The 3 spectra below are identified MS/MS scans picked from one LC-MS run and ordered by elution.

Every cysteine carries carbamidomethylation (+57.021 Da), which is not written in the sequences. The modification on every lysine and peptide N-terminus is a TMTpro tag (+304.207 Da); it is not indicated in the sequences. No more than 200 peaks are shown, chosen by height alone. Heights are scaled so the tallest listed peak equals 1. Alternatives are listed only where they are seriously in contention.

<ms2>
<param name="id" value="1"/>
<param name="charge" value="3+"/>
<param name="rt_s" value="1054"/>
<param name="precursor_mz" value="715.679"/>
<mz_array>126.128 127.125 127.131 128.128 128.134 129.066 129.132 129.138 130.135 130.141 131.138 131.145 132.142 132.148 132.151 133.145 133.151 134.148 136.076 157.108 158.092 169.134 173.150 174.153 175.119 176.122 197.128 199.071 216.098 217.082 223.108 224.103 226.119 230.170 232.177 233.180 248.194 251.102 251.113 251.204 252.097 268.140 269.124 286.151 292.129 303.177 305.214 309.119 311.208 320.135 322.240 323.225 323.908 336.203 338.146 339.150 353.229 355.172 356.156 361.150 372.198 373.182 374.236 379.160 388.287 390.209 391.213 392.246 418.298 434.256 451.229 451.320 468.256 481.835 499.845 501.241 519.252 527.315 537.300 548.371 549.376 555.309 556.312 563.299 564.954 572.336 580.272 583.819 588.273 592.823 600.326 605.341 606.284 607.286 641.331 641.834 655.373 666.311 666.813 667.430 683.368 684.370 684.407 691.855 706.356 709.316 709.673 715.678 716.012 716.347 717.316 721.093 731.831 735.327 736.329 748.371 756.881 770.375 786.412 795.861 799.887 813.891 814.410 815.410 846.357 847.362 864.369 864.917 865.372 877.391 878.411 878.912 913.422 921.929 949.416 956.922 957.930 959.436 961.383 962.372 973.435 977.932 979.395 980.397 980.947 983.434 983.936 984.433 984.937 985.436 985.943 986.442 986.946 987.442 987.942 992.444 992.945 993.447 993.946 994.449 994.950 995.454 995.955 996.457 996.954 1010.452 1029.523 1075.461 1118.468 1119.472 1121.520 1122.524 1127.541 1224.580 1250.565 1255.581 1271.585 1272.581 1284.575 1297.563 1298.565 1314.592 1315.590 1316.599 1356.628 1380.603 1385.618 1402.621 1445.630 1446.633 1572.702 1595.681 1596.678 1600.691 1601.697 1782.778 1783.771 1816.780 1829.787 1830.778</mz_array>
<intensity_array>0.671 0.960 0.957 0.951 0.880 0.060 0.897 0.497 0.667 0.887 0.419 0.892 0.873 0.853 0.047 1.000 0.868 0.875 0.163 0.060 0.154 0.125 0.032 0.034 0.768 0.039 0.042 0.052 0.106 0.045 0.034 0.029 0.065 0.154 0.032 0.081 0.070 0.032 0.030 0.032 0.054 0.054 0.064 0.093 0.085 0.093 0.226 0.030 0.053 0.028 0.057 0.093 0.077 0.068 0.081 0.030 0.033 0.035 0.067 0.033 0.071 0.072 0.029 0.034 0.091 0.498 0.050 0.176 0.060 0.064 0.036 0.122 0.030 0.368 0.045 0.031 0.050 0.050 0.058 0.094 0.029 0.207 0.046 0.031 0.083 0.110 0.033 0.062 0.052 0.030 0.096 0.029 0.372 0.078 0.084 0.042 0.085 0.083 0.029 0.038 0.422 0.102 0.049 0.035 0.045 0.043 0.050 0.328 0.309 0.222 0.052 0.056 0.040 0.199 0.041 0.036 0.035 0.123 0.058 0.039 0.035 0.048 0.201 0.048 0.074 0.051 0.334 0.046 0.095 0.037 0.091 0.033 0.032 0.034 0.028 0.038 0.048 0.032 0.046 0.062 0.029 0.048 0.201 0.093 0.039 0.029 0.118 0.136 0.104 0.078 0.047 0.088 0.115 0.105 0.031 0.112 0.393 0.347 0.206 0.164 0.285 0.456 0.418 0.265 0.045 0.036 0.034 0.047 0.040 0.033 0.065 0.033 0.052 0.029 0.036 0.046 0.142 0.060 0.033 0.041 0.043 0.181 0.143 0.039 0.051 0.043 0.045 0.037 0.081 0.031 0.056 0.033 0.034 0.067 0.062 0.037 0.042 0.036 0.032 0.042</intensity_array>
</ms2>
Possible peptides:
#1 SYQMPVRDEESESQR, probability 99%
Mods: only the fixed ones
Fragment matches: 175.119 (y(1)) | 303.177 (y(2)) | 390.209 (y(3)) | 519.252 (y(4)) | 606.284 (y(5)) | 735.327 (y(6)) | 864.369 (y(7)) | 979.395 (y(8)) | 666.311 (y(11)^2) | 731.831 (y(12)^2) | 795.861 (y(13)^2) | 877.391 (y(14)^2) | 392.246 (b(1)) | 555.309 (b(2)) | 683.368 (b(3)) | 814.410 (b(4)) | 583.819 (b(7)^2) | 641.331 (b(8)^2) | 770.375 (b(10)^2) | 813.891 (b(11)^2) | 878.411 (b(12)^2) | 921.929 (b(13)^2) | 157.108 (y(1)-18) | 158.092 (y(1)-17) | 286.151 (y(2)-17) | 372.198 (y(3)-18) | 373.182 (y(3)-17) | 501.241 (y(4)-18) | 588.273 (y(5)-18) | 717.316 (y(6)-18) | 846.357 (y(7)-18) | 961.383 (y(8)-18) | 962.372 (y(8)-17) | 1118.468 (y(9)-17) | 1314.592 (y(11)-17) | 1445.630 (y(12)-17) | 1572.702 (y(13)-18) | 537.300 (b(2)-18) | 913.422 (b(13)-17^2) | 527.315 (a(2)) | 655.373 (a(3)) | 786.412 (a(4)) | 709.673 (parent-18^3) | 715.678 (parent^3) | 169.134 (internal PV-28) | 197.128 (internal PV) | 199.071 (internal ES-18) | 216.098 (internal SQ) | 217.082 (internal ES) | 292.129 (internal YQ) | 353.229 (internal PVR) | 468.256 (internal PVRD) | 136.076 (imm. Y) | 305.214 (cleaved tag) | 126.128 (tag reporter) | 127.125 (tag reporter) | 127.131 (tag reporter) | 128.128 (tag reporter) | 128.134 (tag reporter) | 129.132 (tag reporter) | 129.138 (tag reporter) | 130.135 (tag reporter) | 130.141 (tag reporter) | 131.138 (tag reporter) | 131.145 (tag reporter) | 132.142 (tag reporter) | 132.148 (tag reporter) | 132.151 (tag reporter) | 133.145 (tag reporter) | 133.151 (tag reporter) | 134.148 (tag reporter) | 176.122 (y(1) M+1) | 391.213 (y(3) M+1) | 556.312 (b(2) M+1) | 607.286 (y(5) M+1) | 641.834 (b(8)^2 M+1) | 666.813 (y(11)^2 M+1) | 684.370 (b(3) M+1) | 716.012 (parent^3 M+1) | 716.347 (parent^3 M+2) | 736.329 (y(6) M+1) | 815.410 (b(4) M+1) | 847.362 (y(7)-18 M+1) | 865.372 (y(7) M+1) | 878.912 (b(12)^2 M+1) | 980.397 (y(8) M+1) | 1119.472 (y(9)-17 M+1) | 1315.590 (y(11)-17 M+1) | 1316.599 (y(11)-17 M+2) | 1446.633 (y(12)-17 M+1)

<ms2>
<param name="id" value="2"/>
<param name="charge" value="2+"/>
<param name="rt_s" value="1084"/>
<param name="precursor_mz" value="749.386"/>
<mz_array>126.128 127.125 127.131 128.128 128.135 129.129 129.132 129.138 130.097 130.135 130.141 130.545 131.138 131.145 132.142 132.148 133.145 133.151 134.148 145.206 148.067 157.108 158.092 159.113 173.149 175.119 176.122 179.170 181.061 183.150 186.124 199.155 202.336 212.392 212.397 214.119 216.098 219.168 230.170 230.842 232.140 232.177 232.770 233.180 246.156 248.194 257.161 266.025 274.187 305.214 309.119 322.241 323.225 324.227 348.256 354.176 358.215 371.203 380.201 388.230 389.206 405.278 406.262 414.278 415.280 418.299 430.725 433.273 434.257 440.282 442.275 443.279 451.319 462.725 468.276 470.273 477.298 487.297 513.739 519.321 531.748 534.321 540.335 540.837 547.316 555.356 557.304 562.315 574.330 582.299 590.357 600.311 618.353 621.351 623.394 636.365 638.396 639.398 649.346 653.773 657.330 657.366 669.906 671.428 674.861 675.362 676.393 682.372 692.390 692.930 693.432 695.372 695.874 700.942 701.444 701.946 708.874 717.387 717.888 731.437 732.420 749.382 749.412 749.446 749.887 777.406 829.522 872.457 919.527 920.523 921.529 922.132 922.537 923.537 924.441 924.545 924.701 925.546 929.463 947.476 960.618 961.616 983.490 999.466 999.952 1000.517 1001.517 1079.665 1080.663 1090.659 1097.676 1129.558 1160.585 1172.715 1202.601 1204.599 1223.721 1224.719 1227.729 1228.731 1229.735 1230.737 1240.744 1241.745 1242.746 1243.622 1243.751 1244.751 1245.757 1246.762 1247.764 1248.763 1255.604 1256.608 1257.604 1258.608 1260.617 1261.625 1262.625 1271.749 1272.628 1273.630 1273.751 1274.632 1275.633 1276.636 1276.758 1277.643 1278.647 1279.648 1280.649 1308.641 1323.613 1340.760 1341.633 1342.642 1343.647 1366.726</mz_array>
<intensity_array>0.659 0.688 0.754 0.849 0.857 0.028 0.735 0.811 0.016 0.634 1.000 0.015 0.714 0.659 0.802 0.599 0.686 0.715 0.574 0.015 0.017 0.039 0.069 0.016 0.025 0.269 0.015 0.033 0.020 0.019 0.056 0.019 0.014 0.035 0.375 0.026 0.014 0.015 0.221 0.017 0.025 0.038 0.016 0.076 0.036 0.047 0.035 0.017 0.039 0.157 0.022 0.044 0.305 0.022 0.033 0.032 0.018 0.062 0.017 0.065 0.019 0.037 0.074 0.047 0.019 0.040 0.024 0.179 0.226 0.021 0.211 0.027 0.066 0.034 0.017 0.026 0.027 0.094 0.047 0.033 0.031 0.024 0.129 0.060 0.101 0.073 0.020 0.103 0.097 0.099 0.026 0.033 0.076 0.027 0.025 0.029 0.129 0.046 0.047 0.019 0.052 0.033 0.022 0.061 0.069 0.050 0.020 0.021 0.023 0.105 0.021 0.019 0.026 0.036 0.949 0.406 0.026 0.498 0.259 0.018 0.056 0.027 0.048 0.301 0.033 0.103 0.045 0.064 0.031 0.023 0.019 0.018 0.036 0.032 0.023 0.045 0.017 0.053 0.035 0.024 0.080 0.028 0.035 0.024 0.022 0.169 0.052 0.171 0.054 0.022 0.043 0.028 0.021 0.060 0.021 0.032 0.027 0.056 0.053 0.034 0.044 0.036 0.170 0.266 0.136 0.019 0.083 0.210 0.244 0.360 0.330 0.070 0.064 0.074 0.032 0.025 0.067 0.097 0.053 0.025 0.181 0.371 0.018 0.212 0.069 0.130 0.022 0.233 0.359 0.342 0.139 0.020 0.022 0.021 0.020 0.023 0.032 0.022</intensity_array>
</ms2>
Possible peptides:
#1 EQSQM[+15.9949]SVNVR, probability 90%
Mods: oxidation on M5
Fragment matches: 175.119 (y(1)) | 274.187 (y(2)) | 388.230 (y(3)) | 487.297 (y(4)) | 574.330 (y(5)) | 434.257 (b(1)) | 562.315 (b(2)) | 649.346 (b(3)) | 777.406 (b(4)) | 924.441 (b(5)) | 157.108 (y(1)-18) | 158.092 (y(1)-17) | 257.161 (y(2)-17) | 371.203 (y(3)-17) | 470.273 (y(4)-17) | 557.304 (y(5)-17) | 657.366 (y(6)-64) | 872.457 (y(8)-64) | 1000.517 (y(9)-64) | 947.476 (b(6)-64) | 1160.585 (b(8)-64) | 406.262 (a(1)) | 534.321 (a(2)) | 621.351 (a(3)) | 749.412 (a(4)) | 717.387 (parent-64^2) | 749.382 (parent^2) | 305.214 (cleaved tag) | 126.128 (tag reporter) | 127.125 (tag reporter) | 127.131 (tag reporter) | 128.128 (tag reporter) | 128.135 (tag reporter) | 129.129 (tag reporter) | 129.132 (tag reporter) | 129.138 (tag reporter) | 130.135 (tag reporter) | 130.141 (tag reporter) | 131.138 (tag reporter) | 131.145 (tag reporter) | 132.142 (tag reporter) | 132.148 (tag reporter) | 133.145 (tag reporter) | 133.151 (tag reporter) | 134.148 (tag reporter) | 176.122 (y(1) M+1) | 717.888 (parent-64^2 M+1) | 749.887 (parent^2 M+1) | 1001.517 (y(9)-64 M+1)

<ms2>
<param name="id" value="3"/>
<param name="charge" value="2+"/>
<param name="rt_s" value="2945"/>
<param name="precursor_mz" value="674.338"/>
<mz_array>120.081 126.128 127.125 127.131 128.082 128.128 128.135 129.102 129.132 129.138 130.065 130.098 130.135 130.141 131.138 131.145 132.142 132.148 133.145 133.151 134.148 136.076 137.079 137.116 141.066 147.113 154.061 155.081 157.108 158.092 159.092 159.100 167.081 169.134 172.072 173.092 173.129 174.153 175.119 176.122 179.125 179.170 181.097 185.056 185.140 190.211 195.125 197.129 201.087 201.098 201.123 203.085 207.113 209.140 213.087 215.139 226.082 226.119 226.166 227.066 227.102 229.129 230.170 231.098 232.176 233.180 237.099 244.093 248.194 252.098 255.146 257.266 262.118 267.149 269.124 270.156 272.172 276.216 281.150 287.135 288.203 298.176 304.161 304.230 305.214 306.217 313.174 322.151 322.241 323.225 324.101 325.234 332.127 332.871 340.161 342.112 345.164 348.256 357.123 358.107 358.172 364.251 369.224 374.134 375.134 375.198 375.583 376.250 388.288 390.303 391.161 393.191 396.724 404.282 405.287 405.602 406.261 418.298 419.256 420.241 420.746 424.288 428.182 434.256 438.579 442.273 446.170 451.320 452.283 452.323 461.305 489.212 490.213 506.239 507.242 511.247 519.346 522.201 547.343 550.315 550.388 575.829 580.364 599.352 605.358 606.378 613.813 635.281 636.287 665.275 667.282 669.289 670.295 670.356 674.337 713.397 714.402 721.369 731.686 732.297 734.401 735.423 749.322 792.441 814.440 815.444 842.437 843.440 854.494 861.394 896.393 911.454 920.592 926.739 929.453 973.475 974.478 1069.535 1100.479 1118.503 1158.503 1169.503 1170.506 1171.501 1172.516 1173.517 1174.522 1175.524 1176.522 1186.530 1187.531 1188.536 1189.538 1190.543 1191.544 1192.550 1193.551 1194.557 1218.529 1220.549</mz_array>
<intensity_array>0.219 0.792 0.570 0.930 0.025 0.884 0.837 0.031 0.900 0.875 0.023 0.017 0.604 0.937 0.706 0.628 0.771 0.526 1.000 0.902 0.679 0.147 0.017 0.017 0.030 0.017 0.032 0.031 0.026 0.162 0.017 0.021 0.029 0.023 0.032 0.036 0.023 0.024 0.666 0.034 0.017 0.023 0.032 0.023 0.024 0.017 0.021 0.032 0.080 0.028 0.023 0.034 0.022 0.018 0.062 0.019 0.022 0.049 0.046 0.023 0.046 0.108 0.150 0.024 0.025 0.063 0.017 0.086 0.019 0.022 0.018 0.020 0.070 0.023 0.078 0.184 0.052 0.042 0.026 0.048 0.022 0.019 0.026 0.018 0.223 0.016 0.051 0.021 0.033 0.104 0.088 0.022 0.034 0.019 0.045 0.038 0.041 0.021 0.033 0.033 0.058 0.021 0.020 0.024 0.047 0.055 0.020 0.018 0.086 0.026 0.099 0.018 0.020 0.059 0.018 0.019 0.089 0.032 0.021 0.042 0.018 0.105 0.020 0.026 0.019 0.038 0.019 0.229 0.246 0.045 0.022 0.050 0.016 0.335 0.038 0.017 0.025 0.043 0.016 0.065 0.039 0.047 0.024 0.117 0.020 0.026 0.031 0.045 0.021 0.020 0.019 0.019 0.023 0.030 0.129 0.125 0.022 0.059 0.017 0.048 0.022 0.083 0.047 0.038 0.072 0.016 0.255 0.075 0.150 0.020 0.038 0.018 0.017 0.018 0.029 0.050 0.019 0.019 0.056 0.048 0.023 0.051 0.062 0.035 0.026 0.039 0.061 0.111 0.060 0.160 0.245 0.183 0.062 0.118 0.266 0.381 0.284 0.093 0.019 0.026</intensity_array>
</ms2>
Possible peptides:
#1 FFNEMAER, probability 99%
Mods: only the fixed ones
Fragment matches: 175.119 (y(1)) | 304.161 (y(2)) | 375.198 (y(3)) | 506.239 (y(4)) | 635.281 (y(5)) | 749.322 (y(6)) | 896.393 (y(7)) | 452.283 (b(1)) | 599.352 (b(2)) | 713.397 (b(3)) | 842.437 (b(4)) | 973.475 (b(5)) | 157.108 (y(1)-18) | 158.092 (y(1)-17) | 287.135 (y(2)-17) | 358.172 (y(3)-17) | 489.212 (y(4)-17) | 732.297 (y(6)-17) | 424.288 (a(1)) | 814.440 (a(4)) | 674.337 (parent^2) | 332.127 (internal EMA) | 357.123 (internal NEM-18) | 375.134 (internal NEM) | 391.161 (internal FNE) | 446.170 (internal NEMA) | 522.201 (internal FNEM) | 120.081 (imm. F) | 305.214 (cleaved tag) | 126.128 (tag reporter) | 127.125 (tag reporter) | 127.131 (tag reporter) | 128.128 (tag reporter) | 128.135 (tag reporter) | 129.132 (tag reporter) | 129.138 (tag reporter) | 130.135 (tag reporter) | 130.141 (tag reporter) | 131.138 (tag reporter) | 131.145 (tag reporter) | 132.142 (tag reporter) | 132.148 (tag reporter) | 133.145 (tag reporter) | 133.151 (tag reporter) | 134.148 (tag reporter) | 176.122 (y(1) M+1) | 306.217 (cleaved tag M+1) | 490.213 (y(4)-17 M+1) | 507.242 (y(4) M+1) | 636.287 (y(5) M+1) | 714.402 (b(3) M+1) | 815.444 (a(4) M+1) | 843.440 (b(4) M+1) | 974.478 (b(5) M+1)

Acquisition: Sample from Rattus norvegicus. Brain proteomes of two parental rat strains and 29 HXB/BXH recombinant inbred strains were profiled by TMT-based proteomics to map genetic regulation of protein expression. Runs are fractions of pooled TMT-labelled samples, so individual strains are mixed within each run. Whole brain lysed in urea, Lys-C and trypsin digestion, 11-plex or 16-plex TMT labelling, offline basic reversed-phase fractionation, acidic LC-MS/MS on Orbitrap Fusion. Sample details: material: whole brain. The proteins were cleaved with trypsin. These are HCD spectra acquired on Orbitrap Fusion.